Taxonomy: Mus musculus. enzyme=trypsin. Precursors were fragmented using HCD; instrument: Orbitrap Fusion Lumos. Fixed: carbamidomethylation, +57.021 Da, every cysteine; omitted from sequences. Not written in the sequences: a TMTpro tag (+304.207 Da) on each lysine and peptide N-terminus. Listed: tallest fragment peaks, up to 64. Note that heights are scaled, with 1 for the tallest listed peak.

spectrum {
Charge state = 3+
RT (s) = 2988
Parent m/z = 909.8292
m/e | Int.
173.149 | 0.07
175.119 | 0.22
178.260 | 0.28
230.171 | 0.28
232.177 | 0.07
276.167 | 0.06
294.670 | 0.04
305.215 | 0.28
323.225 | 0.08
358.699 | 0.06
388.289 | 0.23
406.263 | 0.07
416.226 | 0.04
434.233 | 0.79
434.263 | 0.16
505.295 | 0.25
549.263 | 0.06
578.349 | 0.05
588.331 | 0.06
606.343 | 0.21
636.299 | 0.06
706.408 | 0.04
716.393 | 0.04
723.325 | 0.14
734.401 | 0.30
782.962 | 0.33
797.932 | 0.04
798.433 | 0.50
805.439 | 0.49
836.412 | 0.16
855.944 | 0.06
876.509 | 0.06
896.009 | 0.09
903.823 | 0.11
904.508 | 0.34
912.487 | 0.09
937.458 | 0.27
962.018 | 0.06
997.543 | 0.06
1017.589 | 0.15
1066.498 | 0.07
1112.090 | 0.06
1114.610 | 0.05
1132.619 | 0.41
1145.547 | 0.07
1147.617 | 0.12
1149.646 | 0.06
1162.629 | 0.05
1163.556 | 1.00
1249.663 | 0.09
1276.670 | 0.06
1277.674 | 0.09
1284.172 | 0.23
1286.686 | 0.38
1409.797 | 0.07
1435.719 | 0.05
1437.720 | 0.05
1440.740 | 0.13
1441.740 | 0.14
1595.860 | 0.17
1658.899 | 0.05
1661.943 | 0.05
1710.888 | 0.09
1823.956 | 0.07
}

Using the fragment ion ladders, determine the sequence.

Charge 3+ and m/z 909.8292 put the neutral mass of the precursor at 2726.466 Da.

The y-ion series, read from the C-terminus, with a start of 19.018 (water plus a proton):
y1 175.119: +156.101 = R
y2 276.167: +101.048 = T
y4 434.233: +158.066 = a mass that would fit A + S, or G + T
y5 549.263: +115.030 = D
y6 636.299: +87.036 = S
y7 723.325: +87.026 = S
y8 836.412: +113.087 = L/I
y9 937.458: +101.046 = T
y10 1066.498: +129.040 = E
y11 1163.556: +97.058 = P
y12 1595.860: +432.304 = K(+304.21)
y13 1710.888: +115.028 = D
y14 1823.956: +113.068 = L/I
What remains between the final y ion and the whole peptide (MH+)? 903.52 = a gap that this step does not resolve

b series, N-terminal end first, starting from the mass of a proton (1.007):
b1 434.263: +433.256 = E with the terminal +304.21
b2 505.295: +71.032 = A
b3 606.343: +101.048 = T
b4 734.401: +128.058 = Q
b5 805.439: +71.038 = A
b6 904.508: +99.069 = V
b7 1017.589: +113.081 = L/I
b8 1132.619: +115.030 = D

That gives EATQAVLDKPETLSSD[158.066 Da]TR; these steps do not settle the rest. L = Leu or Ile.

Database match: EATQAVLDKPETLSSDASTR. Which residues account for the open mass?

158.066 Da is AS, whose residues add up to 158.069.
Total: 2726.458 Da calculated, 2726.466 Da from the precursor.

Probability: 99%
Peaks accounted for:
175.119 y1
276.167 y2
434.233 y4
549.263 y5
636.299 y6
723.325 y7
836.412 y8
937.458 y9
1066.498 y10
1163.556 y11
1595.860 y12
798.433 y12++
1710.888 y13
855.944 y13++
1823.956 y14
912.487 y14++
962.018 y15++
997.543 y16++
1112.090 y18++
434.263 b1
505.295 b2
606.343 b3
734.401 b4
805.439 b5
904.508 b6
1017.589 b7
1132.619 b8
782.962 b9++
896.009 b11++
1147.617 b16++
416.226 y4-H2O
1145.547 y11-H2O
588.331 b3-H2O
716.393 b4-H2O
1114.610 b8-H2O
406.263 a1
578.349 a3
706.408 a4
876.509 a6
903.823 precursor-H2O+++
305.215 cleaved tag